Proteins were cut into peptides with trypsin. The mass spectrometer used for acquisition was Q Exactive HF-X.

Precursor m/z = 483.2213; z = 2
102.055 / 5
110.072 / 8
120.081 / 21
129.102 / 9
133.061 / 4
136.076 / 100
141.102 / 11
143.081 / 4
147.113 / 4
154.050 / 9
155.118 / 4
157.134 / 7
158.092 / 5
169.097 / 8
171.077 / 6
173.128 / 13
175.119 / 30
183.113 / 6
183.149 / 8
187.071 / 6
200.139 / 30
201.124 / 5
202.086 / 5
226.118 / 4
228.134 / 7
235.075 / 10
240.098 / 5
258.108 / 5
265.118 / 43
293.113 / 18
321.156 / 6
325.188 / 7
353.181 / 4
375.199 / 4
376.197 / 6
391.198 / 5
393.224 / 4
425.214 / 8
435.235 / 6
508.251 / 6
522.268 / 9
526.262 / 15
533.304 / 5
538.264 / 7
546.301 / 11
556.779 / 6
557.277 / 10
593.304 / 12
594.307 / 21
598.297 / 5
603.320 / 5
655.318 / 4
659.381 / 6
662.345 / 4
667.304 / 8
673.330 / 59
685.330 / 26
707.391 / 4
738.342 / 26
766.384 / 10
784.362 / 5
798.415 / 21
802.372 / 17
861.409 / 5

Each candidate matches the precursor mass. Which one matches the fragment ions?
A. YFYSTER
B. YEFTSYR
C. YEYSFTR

B, peptide YEFTSYR.

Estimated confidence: secure
Fragment assignments:
- 102.055: imm E
- 120.081: imm F
- 136.076: imm Y
- 158.092: y1-NH3
- 175.119: y1
- 265.118: a2
- 293.113: b2
- 321.156: y2-NH3
- 425.214: y3
- 508.251: y4-H2O
- 526.262: y4
- 655.318: y5-H2O
- 673.330: y5
- 784.362: y6-H2O
- 802.372: y6
Probably mixed in: EGAIAFAER, 2+, precursor 482.25. Ions: b2 187.071, b3 258.108, y3 375.199, y4 522.268, y5 593.304